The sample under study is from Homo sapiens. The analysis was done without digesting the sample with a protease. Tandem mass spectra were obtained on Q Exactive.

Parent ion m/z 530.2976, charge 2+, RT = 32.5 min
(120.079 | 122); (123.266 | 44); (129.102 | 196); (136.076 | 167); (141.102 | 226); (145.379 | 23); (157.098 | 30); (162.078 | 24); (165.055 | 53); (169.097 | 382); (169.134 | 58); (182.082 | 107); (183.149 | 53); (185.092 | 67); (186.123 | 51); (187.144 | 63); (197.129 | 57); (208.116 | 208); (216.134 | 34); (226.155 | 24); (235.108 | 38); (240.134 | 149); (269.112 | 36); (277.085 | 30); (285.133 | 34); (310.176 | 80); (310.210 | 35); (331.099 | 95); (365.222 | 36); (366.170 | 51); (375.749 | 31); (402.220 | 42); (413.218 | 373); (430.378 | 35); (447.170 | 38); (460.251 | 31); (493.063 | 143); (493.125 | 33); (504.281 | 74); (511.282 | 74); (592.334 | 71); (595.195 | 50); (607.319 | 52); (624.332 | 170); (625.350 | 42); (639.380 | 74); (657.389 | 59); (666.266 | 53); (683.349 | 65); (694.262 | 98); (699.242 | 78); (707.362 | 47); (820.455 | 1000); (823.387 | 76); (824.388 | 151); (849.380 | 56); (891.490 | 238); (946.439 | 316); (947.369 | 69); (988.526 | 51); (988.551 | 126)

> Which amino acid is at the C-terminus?
Y, tyrosine.

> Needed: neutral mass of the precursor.
Subtract 1.00728 from the m/z and multiply the result by 2: 1058.581 Da.

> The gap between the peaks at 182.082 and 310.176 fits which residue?
Observed 128.094, residue mass 128.095, matched to lysine (K).

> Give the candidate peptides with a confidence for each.
APAPVINSKY
Estimated probability: 99%
Alternatives: -

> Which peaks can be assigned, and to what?
820.455 → y7
169.097 → b2
891.490 → y8
141.102 → a2
624.332 → y5
136.076 → Y immonium
240.134 → b3
988.551 → y9
182.082 → y1
310.176 → y2
639.380 → internal-PVINSK
169.134 → internal-PV-CO
197.129 → internal-PV
402.220 → y7-NH3++
310.210 → internal-PVI
216.134 → internal-SK

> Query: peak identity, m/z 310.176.
m/z 310.176 is due to y2, that is, the last 2 residues (KY), charge 1+.

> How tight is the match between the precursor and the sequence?
The expected m/z is 530.2953, making the error +4.3 ppm.

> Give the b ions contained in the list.
b2 and b3.